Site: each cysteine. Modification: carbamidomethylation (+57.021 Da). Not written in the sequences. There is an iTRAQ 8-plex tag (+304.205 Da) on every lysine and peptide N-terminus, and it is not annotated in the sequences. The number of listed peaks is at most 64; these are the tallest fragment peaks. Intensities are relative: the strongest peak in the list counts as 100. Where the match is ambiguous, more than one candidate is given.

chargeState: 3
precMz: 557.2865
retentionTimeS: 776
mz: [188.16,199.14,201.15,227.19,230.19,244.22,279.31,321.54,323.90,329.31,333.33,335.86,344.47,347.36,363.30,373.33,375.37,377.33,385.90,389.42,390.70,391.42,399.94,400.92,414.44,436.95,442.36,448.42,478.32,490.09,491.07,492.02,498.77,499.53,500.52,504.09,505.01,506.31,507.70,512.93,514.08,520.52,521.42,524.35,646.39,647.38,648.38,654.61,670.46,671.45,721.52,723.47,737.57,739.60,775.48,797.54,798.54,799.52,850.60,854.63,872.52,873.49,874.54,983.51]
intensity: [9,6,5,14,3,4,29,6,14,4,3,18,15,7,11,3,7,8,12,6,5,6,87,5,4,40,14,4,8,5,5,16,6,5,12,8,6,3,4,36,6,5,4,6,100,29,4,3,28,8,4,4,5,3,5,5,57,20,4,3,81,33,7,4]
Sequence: HDLQPEPADSTR, confident, 99%
PTMs: only the fixed ones | Chemical formula: C63[13C]7H112N21[15N]O25 | Calculated mass: 1668.8374 Da | Mass error: +0.2 ppm | Explained intensity: 72% | Bond coverage: 8 of 11 | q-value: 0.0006 | Protein: Metal transporter (Cnnm3, D4ACK7) | Position in protein: 613-624 | Measured neutral mass: 1668.838 Da
Fragment ions: b2++ at 279.31; y6++ at 323.90; b3++ at 335.86; y3 at 363.30; b4++ at 399.94; a1 at 414.44; y8++ at 436.95; b1 at 442.36; y4 at 478.32; y9-H2O++ at 492.02; b6++ at 512.93; y6 at 646.39; y6 M+1 at 647.38; b9++ at 654.61; b3 at 670.46; b3 M+1 at 671.45; y7 at 775.48; b4 at 798.54; b4 M+1 at 799.52; y8 at 872.52; y8 M+1 at 873.49

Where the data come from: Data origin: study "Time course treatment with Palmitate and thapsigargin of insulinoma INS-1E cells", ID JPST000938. This sample is of Rattus rattus origin. The sample: material: INS-1E insulinoma cells; strain: INS-1E. The proteins underwent trypsin digestion. Acquisition details: instrument LTQ Orbitrap Velos, fragmentation CID. Fragment m/z values are accurate only to about 0.5.